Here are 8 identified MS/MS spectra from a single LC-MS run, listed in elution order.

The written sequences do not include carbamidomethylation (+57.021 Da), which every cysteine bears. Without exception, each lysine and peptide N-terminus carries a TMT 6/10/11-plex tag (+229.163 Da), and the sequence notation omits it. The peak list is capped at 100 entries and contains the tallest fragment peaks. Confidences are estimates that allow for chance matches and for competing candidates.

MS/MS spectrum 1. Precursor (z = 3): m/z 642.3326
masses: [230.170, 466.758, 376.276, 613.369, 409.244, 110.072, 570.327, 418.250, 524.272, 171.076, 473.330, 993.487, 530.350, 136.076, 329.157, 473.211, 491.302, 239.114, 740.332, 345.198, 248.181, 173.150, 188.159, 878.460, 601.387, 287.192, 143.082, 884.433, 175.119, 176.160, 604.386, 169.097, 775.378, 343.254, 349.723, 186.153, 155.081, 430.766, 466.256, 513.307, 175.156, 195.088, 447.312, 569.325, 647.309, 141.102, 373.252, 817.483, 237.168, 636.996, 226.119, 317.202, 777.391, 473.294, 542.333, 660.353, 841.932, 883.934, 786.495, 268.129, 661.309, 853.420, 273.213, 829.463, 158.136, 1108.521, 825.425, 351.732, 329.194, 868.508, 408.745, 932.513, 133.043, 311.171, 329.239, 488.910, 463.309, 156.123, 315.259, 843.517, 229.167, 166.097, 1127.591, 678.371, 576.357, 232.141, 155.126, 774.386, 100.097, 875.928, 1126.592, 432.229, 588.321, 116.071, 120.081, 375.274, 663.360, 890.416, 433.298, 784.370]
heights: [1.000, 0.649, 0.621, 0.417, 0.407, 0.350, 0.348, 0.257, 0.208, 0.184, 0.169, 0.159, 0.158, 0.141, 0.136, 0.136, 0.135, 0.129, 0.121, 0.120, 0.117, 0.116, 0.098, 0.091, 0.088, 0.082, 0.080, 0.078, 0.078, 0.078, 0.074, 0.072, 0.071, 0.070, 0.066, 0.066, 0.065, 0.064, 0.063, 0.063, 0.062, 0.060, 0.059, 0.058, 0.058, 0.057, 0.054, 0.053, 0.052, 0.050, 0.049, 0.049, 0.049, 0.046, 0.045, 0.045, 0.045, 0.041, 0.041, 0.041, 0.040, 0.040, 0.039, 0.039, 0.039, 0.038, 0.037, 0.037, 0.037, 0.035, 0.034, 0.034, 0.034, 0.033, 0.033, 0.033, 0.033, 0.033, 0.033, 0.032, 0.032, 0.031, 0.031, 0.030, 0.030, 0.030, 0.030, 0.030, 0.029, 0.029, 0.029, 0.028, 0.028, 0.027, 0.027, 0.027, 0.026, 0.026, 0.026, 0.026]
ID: DKDN(deam)DNCLDK
How sure: firm, 99%
Elemental formula: C71[13C]12H136N17[15N]3O29S; Bonds covered: 8 of 9; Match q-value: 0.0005
Fragment assignments: 133.043 immonium C(cam), 230.170 whole tag, 317.202 a1, 345.198 b1, 351.732 b2²⁺, 376.276 y1, 409.244 b3²⁺, 466.758 b4²⁺, 473.294 y2-H2O, 491.302 y2, 524.272 b5²⁺, 588.321 KDN(deam) internal, 604.386 y3, 661.309 b7²⁺, 817.483 b3, 878.460 y5, 932.513 b4, 993.487 y6, 1108.521 y7

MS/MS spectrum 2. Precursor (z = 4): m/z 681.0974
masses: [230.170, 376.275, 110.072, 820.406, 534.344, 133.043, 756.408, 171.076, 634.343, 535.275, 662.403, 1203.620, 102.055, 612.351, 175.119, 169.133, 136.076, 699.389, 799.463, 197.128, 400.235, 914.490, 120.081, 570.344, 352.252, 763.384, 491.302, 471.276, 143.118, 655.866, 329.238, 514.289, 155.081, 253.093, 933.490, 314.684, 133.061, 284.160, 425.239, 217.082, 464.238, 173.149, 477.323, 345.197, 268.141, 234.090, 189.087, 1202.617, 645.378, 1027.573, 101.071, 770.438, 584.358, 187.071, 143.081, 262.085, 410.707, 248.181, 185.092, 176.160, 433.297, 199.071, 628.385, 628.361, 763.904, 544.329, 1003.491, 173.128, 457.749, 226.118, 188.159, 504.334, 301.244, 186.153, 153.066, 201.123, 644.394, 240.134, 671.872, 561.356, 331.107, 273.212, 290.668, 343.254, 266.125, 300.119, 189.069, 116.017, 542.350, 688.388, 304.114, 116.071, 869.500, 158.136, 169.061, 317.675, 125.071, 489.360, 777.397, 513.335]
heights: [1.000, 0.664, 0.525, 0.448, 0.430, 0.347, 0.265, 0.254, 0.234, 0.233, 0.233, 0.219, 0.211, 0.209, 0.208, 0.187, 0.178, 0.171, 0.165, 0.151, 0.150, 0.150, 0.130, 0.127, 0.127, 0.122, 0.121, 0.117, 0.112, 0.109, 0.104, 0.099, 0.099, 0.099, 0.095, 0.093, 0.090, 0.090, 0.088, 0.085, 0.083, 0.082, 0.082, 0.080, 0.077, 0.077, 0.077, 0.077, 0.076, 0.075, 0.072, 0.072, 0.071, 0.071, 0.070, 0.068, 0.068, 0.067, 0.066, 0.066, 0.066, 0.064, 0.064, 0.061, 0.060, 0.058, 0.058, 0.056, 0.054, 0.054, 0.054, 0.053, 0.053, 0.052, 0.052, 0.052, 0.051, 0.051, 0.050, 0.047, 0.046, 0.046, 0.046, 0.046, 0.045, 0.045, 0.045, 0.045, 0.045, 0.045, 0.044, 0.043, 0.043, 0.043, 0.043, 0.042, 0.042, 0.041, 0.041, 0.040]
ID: M(ox)SAVEGICTSESPVIDHQGTK isolated at M+1
How sure: firm, 99%
Elemental formula: C108[13C]8H192N28[15N]2O40S2; Bonds covered: 16 of 20; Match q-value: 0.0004
Fragment assignments: 101.071 immonium Q, 102.055 immonium E, 110.072 immonium H, 133.043 immonium C(cam), 230.170 whole tag, 284.160 SPV internal, 304.114 SES internal, 376.275 y1, 400.235 y5²⁺, 425.239 PVID internal, 457.749 y6²⁺, 464.238 b2, 471.276 b3-CH4SO, 477.323 y2, 514.289 y7²⁺, 534.344 y3, 535.275 b3, 570.344 b4-CH4SO, 612.351 y9²⁺, 634.343 b4, 644.394 y4-H2O, 645.378 y4-NH3, 655.866 y10²⁺, 662.403 y4, 699.389 b5-CH4SO, 756.408 b6-CH4SO, 763.384 b5, 763.904 y12²⁺, 799.463 y5, 820.406 b6, 914.490 y6, 933.490 b7, 1027.573 y7

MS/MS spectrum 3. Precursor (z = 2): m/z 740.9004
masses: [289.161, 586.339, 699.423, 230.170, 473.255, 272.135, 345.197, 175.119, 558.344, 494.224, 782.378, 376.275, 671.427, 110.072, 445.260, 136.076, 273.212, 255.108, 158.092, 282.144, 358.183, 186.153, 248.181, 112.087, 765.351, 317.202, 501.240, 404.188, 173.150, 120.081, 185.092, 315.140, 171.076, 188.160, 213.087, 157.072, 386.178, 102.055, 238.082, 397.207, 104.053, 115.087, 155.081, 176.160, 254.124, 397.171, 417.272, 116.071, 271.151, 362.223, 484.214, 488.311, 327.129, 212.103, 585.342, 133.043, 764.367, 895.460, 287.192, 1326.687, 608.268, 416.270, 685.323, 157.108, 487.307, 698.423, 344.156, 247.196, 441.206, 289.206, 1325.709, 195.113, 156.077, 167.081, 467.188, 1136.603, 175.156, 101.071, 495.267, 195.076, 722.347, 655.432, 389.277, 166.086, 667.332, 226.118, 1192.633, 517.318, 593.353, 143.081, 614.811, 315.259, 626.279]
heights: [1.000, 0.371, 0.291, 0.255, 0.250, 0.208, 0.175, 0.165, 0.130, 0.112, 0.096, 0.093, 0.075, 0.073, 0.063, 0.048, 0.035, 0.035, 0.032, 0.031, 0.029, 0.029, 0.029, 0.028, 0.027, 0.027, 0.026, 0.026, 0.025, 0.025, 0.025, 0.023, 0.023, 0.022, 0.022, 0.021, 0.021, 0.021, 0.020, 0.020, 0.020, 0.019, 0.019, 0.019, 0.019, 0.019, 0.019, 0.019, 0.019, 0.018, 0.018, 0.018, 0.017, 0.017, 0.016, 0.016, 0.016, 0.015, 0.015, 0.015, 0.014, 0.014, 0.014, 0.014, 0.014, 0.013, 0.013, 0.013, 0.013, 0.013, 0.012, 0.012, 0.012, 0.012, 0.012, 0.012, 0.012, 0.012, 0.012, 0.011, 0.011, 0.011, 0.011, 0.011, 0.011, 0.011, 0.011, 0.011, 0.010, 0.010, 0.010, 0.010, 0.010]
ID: DQLLPPSPN(deam)NR
How sure: firm, 99%
Elemental formula: C61[13C]4H106N17[15N]O21; Bonds covered: 9 of 10; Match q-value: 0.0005
Fragment assignments: 101.071 immonium Q, 112.087 immonium R-NH3, 157.108 y1-H2O, 158.092 y1-NH3, 167.081 PS-H2O internal, 175.119 y1, 185.092 PS internal, 195.113 PP internal, 213.087 PN(deam) internal, 230.170 whole tag, 271.151 y2-H2O, 272.135 y2-NH3, 282.144 PPS internal, 289.161 y2, 317.202 a1, 327.129 PN(deam)N internal, 345.197 b1, 386.178 y3-H2O, 397.171 PSPN(deam) internal, 404.188 y3, 445.260 a2, 473.255 b2, 484.214 y4-NH3, 494.224 PPSPN(deam) internal, 501.240 y4, 558.344 a3, 586.339 b3, 608.268 PPSPN(deam)N internal, 671.427 a4, 685.323 y6, 699.423 b4, 764.367 y7-H2O, 765.351 y7-NH3, 782.378 y7, 895.460 y8, 1136.603 y10, 1192.633 b9

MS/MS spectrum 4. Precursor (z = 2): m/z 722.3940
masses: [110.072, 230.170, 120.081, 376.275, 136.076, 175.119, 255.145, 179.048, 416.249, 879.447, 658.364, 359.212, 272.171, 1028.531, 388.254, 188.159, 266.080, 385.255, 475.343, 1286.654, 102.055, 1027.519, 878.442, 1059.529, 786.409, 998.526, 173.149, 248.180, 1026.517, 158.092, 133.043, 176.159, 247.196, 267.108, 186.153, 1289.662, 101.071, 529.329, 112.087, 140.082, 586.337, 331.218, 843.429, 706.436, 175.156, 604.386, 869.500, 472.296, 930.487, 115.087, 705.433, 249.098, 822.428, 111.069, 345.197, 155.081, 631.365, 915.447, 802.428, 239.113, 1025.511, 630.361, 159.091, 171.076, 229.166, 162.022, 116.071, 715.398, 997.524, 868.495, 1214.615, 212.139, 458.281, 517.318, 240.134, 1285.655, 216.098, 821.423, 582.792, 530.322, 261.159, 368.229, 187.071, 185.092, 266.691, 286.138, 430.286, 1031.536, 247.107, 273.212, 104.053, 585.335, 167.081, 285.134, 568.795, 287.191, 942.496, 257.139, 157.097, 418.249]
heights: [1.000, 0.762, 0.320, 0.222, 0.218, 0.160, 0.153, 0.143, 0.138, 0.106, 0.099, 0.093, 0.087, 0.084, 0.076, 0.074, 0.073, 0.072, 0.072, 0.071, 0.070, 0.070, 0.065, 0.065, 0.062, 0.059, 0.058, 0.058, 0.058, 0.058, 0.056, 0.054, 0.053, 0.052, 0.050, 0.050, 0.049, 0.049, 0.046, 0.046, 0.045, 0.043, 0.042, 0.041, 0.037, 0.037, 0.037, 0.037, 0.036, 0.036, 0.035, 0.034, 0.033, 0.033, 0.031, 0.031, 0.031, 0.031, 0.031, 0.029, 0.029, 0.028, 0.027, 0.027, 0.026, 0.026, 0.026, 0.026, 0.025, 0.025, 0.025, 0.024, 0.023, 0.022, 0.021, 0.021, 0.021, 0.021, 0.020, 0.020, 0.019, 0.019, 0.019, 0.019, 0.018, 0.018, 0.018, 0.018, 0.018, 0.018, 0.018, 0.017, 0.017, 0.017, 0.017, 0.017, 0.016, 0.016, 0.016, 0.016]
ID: WLQ(deam)GSQELPR
How sure: firm, 99%
Elemental formula: C62[13C]4H103N16[15N]O19; Bonds covered: 9 of 9; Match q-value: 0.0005
Fragment assignments: 101.071 immonium Q, 102.055 immonium E, 112.087 immonium R-NH3, 158.092 y1-NH3, 159.091 immonium W, 175.119 y1, 230.170 whole tag, 255.145 y2-NH3, 272.171 y2, 368.229 y3-NH3, 385.255 y3, 388.254 a1, 416.249 b1, 529.329 b2, 715.398 b4, 786.409 y7, 802.428 b5, 915.447 y8, 930.487 b6, 1028.531 y9, 1031.536 a7, 1059.529 b7

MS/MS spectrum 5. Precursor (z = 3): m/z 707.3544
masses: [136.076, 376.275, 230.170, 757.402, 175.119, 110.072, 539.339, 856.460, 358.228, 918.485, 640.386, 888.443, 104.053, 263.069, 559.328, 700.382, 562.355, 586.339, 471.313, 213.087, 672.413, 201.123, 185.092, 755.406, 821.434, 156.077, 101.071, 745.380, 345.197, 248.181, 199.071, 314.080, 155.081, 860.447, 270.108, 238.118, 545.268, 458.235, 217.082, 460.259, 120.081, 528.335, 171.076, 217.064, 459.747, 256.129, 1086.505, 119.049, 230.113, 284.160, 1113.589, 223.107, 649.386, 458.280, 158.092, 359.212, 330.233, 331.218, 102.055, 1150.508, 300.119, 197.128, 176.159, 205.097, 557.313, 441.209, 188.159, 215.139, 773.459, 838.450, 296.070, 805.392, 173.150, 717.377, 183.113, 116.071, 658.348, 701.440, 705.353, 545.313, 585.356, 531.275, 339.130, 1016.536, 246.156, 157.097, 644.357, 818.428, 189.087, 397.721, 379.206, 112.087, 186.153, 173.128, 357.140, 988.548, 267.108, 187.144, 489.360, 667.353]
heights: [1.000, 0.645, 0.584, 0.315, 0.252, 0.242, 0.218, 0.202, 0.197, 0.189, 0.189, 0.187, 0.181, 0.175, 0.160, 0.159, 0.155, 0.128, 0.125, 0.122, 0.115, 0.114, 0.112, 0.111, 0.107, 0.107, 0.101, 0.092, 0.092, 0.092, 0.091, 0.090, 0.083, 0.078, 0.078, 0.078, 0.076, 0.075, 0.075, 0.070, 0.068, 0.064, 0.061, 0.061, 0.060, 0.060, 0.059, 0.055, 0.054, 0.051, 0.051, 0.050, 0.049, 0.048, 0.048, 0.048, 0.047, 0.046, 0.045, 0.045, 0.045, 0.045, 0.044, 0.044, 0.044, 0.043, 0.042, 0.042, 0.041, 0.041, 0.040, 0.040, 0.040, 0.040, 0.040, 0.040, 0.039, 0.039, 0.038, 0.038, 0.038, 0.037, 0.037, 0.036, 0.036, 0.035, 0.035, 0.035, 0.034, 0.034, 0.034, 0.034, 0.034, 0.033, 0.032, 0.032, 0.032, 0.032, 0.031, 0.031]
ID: QIGGDGMM(ox)DITDTYK isolated at M+1
How sure: good, 95%
Elemental formula: C84[13C]8H149N19[15N]2O31S2; Bonds covered: 13 of 14; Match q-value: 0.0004
Fragment assignments: 101.071 immonium Q, 104.053 immonium M, 136.076 immonium Y, 230.170 whole tag, 330.233 a1, 358.228 b1, 376.275 y1, 471.313 b2, 528.335 b3, 539.339 y2, 585.356 b4, 640.386 y3, 700.382 b5, 755.406 y4, 757.402 b6, 838.450 y5-H2O, 856.460 y5, 860.447 a7, 888.443 b7, 1086.505 b9-CH4SO, 1150.508 b9

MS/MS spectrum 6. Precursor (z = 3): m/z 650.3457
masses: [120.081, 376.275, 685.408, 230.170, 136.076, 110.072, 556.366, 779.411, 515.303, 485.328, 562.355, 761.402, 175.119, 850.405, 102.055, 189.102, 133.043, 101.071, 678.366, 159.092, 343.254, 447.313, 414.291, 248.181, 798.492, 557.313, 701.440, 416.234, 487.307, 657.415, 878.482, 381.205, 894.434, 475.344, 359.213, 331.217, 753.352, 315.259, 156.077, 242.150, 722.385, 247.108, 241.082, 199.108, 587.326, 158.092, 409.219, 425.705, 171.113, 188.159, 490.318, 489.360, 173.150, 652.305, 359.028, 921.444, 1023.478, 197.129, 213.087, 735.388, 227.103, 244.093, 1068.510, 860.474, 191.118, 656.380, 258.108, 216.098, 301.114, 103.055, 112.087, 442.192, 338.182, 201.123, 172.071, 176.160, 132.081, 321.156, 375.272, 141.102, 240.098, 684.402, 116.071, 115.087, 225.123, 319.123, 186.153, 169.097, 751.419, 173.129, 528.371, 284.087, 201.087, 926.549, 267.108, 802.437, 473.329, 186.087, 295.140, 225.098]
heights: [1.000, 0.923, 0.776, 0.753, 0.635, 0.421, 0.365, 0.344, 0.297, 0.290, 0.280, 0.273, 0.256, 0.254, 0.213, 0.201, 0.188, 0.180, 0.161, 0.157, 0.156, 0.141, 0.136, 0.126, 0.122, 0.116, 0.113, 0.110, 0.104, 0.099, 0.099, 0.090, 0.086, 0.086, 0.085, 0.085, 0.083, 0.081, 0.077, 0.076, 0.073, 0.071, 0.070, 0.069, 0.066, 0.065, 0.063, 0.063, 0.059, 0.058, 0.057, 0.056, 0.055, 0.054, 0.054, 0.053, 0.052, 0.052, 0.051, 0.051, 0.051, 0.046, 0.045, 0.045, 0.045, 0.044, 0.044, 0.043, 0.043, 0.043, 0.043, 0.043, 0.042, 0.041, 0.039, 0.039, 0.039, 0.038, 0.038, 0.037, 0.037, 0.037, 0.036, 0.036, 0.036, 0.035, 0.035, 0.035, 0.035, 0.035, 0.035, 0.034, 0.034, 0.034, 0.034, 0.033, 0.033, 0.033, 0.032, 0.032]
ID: LAAAELQEN(deam)GCWK
How sure: good, 90%
Elemental formula: C80[13C]8H139N19[15N]2O26S; Bonds covered: 12 of 12
Fragment assignments: 101.071 immonium Q, 102.055 immonium E, 133.043 immonium C(cam), 159.092 immonium W, 230.170 whole tag, 315.259 a1, 343.254 b1, 376.275 y1, 414.291 b2, 485.328 b3, 528.371 a4, 556.366 b4, 562.355 y2, 657.415 a5, 685.408 b5, 722.385 y3, 779.411 y4, 798.492 b6, 894.434 y5, 926.549 b7, 1023.478 y6

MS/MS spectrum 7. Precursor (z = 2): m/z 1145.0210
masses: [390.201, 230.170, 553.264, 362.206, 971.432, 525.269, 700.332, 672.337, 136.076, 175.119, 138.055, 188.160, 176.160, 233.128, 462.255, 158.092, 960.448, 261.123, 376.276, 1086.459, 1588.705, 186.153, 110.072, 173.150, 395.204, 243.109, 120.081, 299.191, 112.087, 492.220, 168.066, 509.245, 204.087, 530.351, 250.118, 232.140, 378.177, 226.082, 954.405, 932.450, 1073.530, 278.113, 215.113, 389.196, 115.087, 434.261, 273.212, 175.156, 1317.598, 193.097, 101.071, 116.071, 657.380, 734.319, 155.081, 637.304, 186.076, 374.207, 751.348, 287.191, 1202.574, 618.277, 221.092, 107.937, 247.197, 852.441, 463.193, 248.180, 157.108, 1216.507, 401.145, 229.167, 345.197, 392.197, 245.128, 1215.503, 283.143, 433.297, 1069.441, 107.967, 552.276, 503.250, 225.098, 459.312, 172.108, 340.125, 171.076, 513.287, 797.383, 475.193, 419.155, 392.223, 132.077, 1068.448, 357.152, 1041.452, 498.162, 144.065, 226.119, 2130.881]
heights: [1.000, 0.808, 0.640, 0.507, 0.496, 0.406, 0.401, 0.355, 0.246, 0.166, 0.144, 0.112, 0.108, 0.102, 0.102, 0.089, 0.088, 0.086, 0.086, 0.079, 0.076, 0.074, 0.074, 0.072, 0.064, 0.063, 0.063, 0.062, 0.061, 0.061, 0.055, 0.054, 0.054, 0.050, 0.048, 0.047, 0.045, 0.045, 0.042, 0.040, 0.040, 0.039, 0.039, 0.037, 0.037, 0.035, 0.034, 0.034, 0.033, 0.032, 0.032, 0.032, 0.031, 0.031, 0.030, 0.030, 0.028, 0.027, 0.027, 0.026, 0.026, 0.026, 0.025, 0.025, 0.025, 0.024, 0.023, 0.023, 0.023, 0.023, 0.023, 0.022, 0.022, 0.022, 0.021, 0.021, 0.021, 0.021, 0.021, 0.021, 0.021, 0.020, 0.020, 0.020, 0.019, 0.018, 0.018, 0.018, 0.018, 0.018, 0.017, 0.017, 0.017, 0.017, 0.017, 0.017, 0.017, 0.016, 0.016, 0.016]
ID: CYFPYLEN(deam)GYNQNYGR isolated at M+1
How sure: good, 90%
Elemental formula: C101[13C]4H143N24[15N]O31S; Bonds covered: 14 of 15
Fragment assignments: 101.071 immonium Q, 112.087 immonium R-NH3, 120.081 immonium F, 136.076 immonium Y, 157.108 y1-H2O, 158.092 y1-NH3, 175.119 y1, 193.097 GY-CO internal, 215.113 y2-NH3, 221.092 GY internal, 230.170 whole tag, 232.140 y2, 233.128 PY-CO internal, 243.109 NQ internal, 245.128 FP internal, 250.118 YN-CO internal, 261.123 PY internal, 278.113 YN internal, 357.152 NQN internal, 362.206 a1, 374.207 PYL internal, 378.177 y3-NH3, 390.201 b1, 395.204 y3, 463.193 GYNQ internal, 492.220 y4-NH3, 503.250 PYLE internal, 509.245 y4, 525.269 a2, 553.264 b2, 618.277 PYLEN(deam) internal, 637.304 y5, 672.337 a3, 700.332 b3, 734.319 y6-NH3, 751.348 y6, 797.383 b4, 932.450 a5, 954.405 y8-NH3, 960.448 b5, 971.432 y8, 1069.441 y9-NH3, 1073.530 b6, 1086.459 y9, 1202.574 b7, 1215.503 y10, 1216.507 y10 isotope, 1317.598 b8, 1588.705 y13

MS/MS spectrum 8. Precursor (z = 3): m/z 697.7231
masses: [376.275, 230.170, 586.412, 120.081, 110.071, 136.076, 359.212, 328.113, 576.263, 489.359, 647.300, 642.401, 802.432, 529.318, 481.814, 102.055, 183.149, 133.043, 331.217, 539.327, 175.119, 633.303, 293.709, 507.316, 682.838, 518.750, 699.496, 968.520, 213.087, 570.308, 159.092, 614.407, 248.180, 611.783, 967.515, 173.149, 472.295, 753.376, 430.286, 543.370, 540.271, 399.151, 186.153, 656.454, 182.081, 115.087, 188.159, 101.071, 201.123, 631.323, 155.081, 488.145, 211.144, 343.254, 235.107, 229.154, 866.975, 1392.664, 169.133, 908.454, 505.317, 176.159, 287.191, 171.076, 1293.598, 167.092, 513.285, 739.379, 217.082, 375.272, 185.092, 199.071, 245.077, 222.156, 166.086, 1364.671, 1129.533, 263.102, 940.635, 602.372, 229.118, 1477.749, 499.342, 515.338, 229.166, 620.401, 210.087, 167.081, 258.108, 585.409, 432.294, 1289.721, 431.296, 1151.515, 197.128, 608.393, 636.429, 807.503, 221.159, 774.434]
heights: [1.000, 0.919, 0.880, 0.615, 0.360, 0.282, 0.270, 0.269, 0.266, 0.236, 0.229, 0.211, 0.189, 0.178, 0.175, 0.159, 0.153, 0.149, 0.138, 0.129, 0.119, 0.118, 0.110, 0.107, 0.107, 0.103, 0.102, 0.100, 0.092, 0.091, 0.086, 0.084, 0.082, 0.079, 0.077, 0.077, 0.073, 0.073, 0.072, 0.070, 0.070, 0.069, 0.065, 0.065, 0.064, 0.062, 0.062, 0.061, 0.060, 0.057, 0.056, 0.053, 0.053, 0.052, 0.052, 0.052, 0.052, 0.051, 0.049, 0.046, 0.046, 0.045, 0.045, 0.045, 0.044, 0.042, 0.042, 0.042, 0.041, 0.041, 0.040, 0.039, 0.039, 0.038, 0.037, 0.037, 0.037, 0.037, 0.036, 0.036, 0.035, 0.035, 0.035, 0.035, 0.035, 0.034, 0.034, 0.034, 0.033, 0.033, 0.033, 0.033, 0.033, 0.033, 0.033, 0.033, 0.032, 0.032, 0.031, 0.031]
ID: ELGICPDDAAVIPIK with a sodium ion in place of a proton (+21.982 Da); the site is not settled
How sure: good, 90%
Fragment assignments: 102.055 immonium E, 133.043 immonium C(cam), 230.170 whole tag, 293.709 y3²⁺, 331.217 a1, 359.212 b1, 376.275 y1, 472.295 b2, 489.359 y2, 529.318 b3, 539.327 y8²⁺, 586.412 y3, 614.407 a4, 642.401 b4, 699.496 y4, 774.434 a5, 802.432 b5, 866.975 y14²⁺, 940.635 y7, 1151.515 b8, 1289.721 y10, 1293.598 b10, 1364.671 a11, 1392.664 b11

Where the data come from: The sample originates from Homo sapiens. Sample conditions: run type: fraction series; material: corneal stroma tissue (surgical lenticule); clinical group: myopia; tmt channels: low myopia (3 pools) and high myopia (3 pools); fraction: fraction 5. For digestion, trypsin was used. The instrument was Q Exactive, and the fragmentation method was HCD.